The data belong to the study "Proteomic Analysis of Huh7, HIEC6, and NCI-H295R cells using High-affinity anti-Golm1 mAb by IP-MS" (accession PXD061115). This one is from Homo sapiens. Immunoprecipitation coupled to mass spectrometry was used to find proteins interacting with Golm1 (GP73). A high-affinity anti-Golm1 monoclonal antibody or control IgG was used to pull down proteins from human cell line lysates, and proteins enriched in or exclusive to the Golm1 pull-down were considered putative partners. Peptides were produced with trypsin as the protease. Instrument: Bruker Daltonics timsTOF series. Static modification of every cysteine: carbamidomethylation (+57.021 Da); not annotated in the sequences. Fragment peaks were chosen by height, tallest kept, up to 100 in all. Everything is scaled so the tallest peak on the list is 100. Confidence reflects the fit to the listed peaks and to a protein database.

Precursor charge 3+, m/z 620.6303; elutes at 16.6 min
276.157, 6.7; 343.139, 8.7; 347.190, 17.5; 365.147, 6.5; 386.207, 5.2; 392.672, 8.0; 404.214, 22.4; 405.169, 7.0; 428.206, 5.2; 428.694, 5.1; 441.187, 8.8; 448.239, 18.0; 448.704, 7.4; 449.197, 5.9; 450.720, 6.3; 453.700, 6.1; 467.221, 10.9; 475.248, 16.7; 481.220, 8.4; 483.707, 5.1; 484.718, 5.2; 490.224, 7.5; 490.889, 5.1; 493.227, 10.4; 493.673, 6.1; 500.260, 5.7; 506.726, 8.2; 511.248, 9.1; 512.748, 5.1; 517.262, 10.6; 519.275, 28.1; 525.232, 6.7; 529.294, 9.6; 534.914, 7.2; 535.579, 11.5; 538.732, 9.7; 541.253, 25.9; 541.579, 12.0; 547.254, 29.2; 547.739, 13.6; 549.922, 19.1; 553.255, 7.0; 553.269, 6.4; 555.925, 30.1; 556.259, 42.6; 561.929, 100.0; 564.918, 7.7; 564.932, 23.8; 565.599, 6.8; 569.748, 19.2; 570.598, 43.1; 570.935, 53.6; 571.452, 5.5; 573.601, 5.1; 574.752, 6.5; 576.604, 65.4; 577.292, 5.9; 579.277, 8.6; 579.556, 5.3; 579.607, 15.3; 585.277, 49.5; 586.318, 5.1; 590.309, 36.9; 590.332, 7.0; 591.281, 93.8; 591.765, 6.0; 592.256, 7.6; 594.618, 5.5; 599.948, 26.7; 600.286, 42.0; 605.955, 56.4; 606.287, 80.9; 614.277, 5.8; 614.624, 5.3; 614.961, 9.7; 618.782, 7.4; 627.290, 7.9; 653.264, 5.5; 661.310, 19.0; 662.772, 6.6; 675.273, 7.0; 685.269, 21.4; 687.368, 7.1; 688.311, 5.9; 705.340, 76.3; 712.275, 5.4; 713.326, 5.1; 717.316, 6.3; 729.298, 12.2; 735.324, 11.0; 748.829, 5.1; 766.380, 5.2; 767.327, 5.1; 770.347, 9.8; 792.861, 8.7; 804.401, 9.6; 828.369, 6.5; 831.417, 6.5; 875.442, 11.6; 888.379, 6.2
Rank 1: TLKGETTTEAVDAATAEK with an aluminium ion in place of three protons (+23.958 Da) (unlocalised)
Chance of being right: 0.90
Observed mass: 1858.869 Da
Peak annotations: 276.157 -> y2+, 347.190 -> y3+, 448.239 -> y4+, 484.718 -> b9-NH3++, 493.227 -> b9++, 519.275 -> y5+, 529.294 -> b5+, 590.309 -> y6+, 614.624 -> precursor-H2O+++, 614.961 -> precursor-NH3+++, 688.311 -> y7-NH3+, 705.340 -> y7+, 748.829 -> b15-NH3++, 792.861 -> b16++, 804.401 -> y8+, 875.442 -> y9+